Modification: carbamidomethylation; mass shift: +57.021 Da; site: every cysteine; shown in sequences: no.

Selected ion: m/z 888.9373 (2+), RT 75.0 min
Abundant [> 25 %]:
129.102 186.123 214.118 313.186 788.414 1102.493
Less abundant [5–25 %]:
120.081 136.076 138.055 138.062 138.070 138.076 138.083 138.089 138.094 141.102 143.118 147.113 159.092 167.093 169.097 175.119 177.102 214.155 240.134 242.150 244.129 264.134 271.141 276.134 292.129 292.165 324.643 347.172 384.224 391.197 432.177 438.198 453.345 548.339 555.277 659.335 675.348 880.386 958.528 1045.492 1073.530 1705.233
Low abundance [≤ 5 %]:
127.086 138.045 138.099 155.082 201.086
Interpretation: NVVFDEDAVPSGVDVSK
Match confidence: 0.85
Chemical formula: C77H121N19O29
Precursor mass error: +1.3 ppm
Explained intensity: 43%
Bonds covered: 5 of 16
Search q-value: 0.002
Observed mass: 1775.860 Da
Termini: one end was not made by the enzyme
Marked peaks: 788.41 = y8; 214.12 = b2; 186.12 = a2; 313.19 = b3; 129.10 = y1-H2O; 147.11 = y1; 244.13 = internal SGV; 120.08 = Imm-F; 958.53 = y10; 555.28 = internal PSGVDV

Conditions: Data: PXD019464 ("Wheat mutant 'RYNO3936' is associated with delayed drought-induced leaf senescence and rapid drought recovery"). Organism of origin: Triticum aestivum. Digest: trypsin. Mass spectrometer: Orbitrap Fusion.